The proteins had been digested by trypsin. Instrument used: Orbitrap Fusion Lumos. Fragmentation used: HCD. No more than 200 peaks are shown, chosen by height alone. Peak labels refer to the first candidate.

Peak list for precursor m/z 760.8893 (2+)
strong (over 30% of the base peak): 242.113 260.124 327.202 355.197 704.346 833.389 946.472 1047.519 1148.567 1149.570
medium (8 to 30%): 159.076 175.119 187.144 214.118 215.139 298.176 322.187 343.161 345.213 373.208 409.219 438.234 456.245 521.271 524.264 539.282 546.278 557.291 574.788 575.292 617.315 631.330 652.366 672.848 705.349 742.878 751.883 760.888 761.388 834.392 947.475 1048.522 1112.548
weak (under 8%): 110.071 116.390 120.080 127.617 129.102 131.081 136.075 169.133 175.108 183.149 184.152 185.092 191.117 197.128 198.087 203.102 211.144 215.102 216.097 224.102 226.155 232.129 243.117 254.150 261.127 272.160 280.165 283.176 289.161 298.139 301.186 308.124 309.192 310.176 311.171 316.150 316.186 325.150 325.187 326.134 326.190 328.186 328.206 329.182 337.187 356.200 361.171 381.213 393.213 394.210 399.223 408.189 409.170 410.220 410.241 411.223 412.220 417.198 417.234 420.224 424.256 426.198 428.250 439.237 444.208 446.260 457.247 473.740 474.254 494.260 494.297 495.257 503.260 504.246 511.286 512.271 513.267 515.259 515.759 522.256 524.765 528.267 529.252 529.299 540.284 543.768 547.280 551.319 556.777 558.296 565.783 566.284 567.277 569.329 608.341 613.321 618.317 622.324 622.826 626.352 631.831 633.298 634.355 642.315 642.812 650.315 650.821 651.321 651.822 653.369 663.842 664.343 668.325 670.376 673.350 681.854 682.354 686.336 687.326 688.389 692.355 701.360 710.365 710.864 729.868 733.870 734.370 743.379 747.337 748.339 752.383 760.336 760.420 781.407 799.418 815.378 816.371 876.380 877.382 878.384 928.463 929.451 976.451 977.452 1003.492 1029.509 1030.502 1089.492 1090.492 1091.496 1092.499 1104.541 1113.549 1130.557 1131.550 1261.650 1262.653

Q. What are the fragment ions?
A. y1 (175.119) | y2 (322.187) | y3 (409.219) | y4 (546.278) | y5 (617.315) | y6 (704.346) | y7 (833.389) | y7²⁺ (417.198) | y8 (946.472) | y8²⁺ (473.740) | y9 (1047.519) | y9²⁺ (524.264) | y10 (1148.567) | y10²⁺ (574.788) | y11 (1261.650) | y11²⁺ (631.330) | y12²⁺ (681.854) | y13²⁺ (710.365) | b2 (159.076) | b3 (260.124) | b4 (373.208) | b5 (474.254) | b7 (688.389) | b11 (1112.548) | b11²⁺ (556.777) | y4-H2O (528.267) | y4-NH3 (529.252) | y6-H2O (686.336) | y6-NH3 (687.326) | y7-H2O (815.378) | y7-H2O²⁺ (408.189) | y8-H2O (928.463) | y8-NH3 (929.451) | y9-H2O (1029.509) | y9-H2O²⁺ (515.259) | y10-H2O (1130.557) | y10-H2O²⁺ (565.783) | y11-H2O²⁺ (622.324) | y12-H2O²⁺ (672.848) | y13-H2O²⁺ (701.360) | b3-H2O (242.113) | b4-H2O (355.197) | b5-H2O (456.245) | b6-H2O (557.291) | b7-H2O (670.376) | b8-H2O (799.418) | a2 (131.081) | a3 (232.129) | a4 (345.213) | a5 (446.260) | precursor-H2O²⁺ (751.883) | precursor²⁺ (760.888) | internal TT-CO (175.108) | internal TT-H2O (185.092) | internal TI-CO (187.144) | internal TI-H2O (197.128) | internal TT (203.102) | internal TI (215.139) | internal GTI-H2O (254.150) | internal GTI (272.160) | internal TIT-H2O (298.176) | internal TIT (316.186) | internal TITT (417.234) | imm. H (110.071) | imm. F (120.080) | b3-H2O M+1 (243.117) | b3 M+1 (261.127) | b4-H2O M+1 (356.200) | y3 M+1 (410.220) | b5-H2O M+1 (457.247) | y9-H2O²⁺ M+1 (515.759) | y9²⁺ M+1 (524.765) | y4 M+1 (547.280) | b6-H2O M+1 (558.296) | y10-H2O²⁺ M+1 (566.284) | y10²⁺ M+1 (575.292) | y5 M+1 (618.317) | y11-H2O²⁺ M+1 (622.826) | y11²⁺ M+1 (631.831) | y12-H2O²⁺ M+1 (673.350) | y12²⁺ M+1 (682.354) | y6 M+1 (705.349) | y13²⁺ M+1 (710.864) | precursor-H2O²⁺ M+1 (752.383) | precursor²⁺ M+1 (761.388) | y7 M+1 (834.392) | y8 M+1 (947.475) | y9 M+1 (1048.522) | b11 M+1 (1113.549) | y10 M+1 (1149.570) | y11 M+1 (1262.653)

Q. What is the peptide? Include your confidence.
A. TGTITTIESAHSFR
Est. probability: 0.99

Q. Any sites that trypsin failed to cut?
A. None present.

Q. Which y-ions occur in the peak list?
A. y1, y2, y3, y4, y5, y6, y7, y8, y9, y10, y11, y12 and y13.